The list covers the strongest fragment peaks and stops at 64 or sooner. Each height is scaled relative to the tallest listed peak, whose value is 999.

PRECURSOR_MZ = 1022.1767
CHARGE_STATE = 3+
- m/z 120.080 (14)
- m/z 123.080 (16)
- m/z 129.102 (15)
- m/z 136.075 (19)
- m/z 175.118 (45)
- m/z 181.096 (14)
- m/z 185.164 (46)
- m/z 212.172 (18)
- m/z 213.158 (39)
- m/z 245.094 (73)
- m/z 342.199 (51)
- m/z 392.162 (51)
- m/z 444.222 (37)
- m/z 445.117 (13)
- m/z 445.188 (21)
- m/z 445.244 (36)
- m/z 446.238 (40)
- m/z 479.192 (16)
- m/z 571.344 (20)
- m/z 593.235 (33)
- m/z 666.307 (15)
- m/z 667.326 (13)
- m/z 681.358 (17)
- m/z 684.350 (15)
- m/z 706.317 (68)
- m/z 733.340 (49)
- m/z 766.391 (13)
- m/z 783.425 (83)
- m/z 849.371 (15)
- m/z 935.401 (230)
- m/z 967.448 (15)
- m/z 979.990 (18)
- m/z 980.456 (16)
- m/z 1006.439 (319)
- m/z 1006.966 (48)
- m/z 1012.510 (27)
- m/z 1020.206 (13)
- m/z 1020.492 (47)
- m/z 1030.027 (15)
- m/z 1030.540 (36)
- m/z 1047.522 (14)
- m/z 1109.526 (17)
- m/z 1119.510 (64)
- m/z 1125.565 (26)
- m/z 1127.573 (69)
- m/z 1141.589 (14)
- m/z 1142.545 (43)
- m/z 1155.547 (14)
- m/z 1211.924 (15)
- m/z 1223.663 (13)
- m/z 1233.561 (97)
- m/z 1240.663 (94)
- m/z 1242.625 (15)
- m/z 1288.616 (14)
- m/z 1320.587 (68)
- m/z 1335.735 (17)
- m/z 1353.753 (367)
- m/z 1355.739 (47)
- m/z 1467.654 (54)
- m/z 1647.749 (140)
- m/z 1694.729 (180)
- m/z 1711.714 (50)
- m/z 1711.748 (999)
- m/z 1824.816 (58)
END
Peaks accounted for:
175.12 → y_1 +R
733.34 → y_6
935.40 → y_8 +SD
1006.44 → y_9 +A
1119.51 → y_10 +L
1233.56 → y_11 +N
1320.59 → y_12 +S
1467.65 → y_13 +F
1711.75 → y_15 +PM[Oxidation]
1824.82 → y_16 +I
213.16 → b_2 +VL
342.20 → b_3 +E
684.35 → b_6 +LDN
783.43 → b_7 +V
1127.57 → b_10 +KSE
1240.66 → b_11 +I
1353.75 → b_12 +I
1030.03 → b_18 2+
1647.75 → y_15-CH4SO
1694.73 → y_15-NH3
667.33 → b_6-NH3
766.39 → b_7-NH3
1223.66 → b_11-NH3
1335.74 → b_12-H2O
185.16 → a_2
245.09 → int PM[Oxidation]
392.16 → int PM[Oxidation]F
479.19 → int PM[Oxidation]FS
593.24 → int PM[Oxidation]FSN
706.32 → int PM[Oxidation]FSNL
120.08 → Imm-F
First choice: VLELDNVKSEIIPM[Oxidation]FSNLASDEQDSVR (99%)
Mods: oxidation on M14
Elemental formula: C131H214N34O48S
Precursor error: +0.4 ppm
Matched intensity: 81%
Precursor neutral mass: 3063.508 Da
Stretches of unproven order: V1-L2, L4-N6, K8-E10, P13-M14, S20-D21, E22-V26

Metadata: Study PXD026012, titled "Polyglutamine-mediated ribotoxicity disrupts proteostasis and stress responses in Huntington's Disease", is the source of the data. The study covers Homo sapiens and Mus musculus. Conditions of this sample: method: HCD, Orbitrap MS/MS peak list (MaxQuant). Protein cleavage by trypsin. Fragment peaks have been charge-reduced to 1+ wherever their charge could be determined.